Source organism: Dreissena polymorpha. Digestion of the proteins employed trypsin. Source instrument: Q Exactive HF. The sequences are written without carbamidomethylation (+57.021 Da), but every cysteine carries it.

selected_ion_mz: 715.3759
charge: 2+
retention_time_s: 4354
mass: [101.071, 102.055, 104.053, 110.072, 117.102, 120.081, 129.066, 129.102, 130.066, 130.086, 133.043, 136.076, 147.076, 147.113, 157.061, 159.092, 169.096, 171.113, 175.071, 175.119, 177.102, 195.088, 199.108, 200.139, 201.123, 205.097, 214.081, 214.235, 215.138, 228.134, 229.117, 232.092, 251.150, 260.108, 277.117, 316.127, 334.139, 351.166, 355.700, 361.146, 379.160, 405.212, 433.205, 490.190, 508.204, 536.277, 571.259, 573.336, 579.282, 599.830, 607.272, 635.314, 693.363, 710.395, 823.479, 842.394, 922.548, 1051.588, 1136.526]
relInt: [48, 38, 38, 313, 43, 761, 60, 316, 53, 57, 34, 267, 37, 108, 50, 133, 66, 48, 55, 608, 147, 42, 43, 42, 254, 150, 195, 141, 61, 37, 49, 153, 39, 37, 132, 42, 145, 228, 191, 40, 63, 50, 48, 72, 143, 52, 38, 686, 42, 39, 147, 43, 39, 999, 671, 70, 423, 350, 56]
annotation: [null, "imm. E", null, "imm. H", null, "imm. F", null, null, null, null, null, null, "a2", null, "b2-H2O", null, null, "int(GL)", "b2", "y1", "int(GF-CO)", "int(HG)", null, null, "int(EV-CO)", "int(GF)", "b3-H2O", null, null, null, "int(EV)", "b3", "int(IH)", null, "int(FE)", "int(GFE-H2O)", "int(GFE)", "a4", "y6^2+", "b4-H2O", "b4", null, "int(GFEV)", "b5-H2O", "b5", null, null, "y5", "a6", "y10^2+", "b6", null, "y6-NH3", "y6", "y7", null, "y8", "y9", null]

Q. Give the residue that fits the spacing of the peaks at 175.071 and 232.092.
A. Gap: 57.021 | Match: glycine (G) | Residue mass: 57.021

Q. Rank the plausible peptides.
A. SSGFEVIHGLLDR
ID confidence: almost certain, 99%

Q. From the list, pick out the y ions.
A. y1, y5, y6, y7, y8, y9 and y10.